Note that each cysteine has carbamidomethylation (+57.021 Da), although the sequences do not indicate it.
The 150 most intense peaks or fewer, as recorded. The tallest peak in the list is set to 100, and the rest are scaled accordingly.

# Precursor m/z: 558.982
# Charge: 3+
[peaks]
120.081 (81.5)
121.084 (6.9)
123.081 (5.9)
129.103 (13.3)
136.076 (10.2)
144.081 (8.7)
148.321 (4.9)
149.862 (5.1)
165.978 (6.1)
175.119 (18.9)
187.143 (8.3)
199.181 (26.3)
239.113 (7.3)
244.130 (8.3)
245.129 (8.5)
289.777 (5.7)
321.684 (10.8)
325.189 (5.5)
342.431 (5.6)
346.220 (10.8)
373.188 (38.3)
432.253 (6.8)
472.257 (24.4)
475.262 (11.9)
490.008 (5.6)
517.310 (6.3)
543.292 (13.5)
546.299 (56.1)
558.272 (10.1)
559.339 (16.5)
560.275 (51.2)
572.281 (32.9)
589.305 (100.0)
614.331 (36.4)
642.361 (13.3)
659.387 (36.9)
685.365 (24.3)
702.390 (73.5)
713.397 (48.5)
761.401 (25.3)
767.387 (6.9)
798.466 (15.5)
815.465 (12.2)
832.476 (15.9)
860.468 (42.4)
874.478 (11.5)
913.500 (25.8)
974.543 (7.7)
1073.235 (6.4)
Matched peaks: 120.081 immonium F | 121.084 immonium F M+1 | 175.119 y1 | 245.129 int(PF) | 346.220 y2 | 373.188 int(PFQ) | 472.257 b4 | 475.262 y3 | 543.292 int(PFQVA) | 572.281 y4-NH3 | 589.305 y4 | 614.331 int(PFQVAA) | 642.361 b6 | 685.365 y5-NH3 | 702.390 y5 | 713.397 b7 | 815.465 y6 | 832.476 a8 | 860.468 b8
Candidate sequences:
1. VPFQVAAFLLNEK(carb)R | 0.90
Modified residues: carbamylation on K13 | Chemical formula: C78H123N21O20 | Calculated monoisotopic mass: 1673.9253 Da | Intensity explained: 59% | Bonds covered: 9 of 13 | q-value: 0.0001 | Precursor neutral mass: 1673.924 Da | Stretches of unproven order: V1-Q4, V5-A6

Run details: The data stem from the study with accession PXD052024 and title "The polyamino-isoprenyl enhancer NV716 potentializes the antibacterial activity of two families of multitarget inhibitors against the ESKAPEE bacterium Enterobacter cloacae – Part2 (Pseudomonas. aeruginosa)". The sample material stems from Pseudomonas aeruginosa BWHPSA046. Target proteins of the cyclophostin/cyclipostin analog inhibitor probe CyC32yne were captured from a total lysate of Pseudomonas aeruginosa PAO1 by click-chemistry activity-based protein profiling. Probe-treated lysate was compared with a DMSO control lysate by label-free proteomics. Conditions of this sample: strain: PAO1; material: total cell lysate; extract: streptavidin enrichment of desthiobiotin-clicked proteins. Protein cleavage by trypsin. MS used: Q Exactive Plus. The software merged each recognised isotope cluster into one peak at charge 1.